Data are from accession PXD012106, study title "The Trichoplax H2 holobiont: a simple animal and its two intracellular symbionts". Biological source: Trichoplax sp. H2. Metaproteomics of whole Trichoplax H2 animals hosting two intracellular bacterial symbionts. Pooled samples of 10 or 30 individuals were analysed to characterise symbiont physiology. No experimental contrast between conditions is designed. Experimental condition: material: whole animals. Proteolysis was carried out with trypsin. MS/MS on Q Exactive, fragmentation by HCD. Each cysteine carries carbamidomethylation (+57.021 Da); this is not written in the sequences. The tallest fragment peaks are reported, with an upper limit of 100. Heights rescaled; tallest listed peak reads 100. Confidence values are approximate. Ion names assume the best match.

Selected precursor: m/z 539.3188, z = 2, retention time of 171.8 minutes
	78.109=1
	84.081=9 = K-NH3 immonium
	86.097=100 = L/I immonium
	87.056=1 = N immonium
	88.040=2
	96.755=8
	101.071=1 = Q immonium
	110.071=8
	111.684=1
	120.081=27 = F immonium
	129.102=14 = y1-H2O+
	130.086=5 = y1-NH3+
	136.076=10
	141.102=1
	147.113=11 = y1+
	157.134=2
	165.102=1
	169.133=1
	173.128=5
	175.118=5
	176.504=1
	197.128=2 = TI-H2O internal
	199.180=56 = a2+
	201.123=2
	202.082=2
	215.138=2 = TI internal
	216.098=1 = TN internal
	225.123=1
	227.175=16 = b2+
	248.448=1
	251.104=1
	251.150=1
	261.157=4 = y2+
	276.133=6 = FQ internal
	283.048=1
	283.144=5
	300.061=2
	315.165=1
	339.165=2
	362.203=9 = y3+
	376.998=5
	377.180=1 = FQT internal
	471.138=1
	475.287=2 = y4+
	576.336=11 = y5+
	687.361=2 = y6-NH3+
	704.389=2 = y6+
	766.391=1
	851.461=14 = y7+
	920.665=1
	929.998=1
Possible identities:
1. LIFQTITNK | confident, 99%
PTMs: none; Error: +0.0 ppm; Bond coverage: 7 of 8; Protein: AAA+ ATPase domain-containing protein (TRIADDRAFT_50249, B3RW83); Location: 317-325; Observed mass: 1076.623 Da; Order not shown by the fragments: none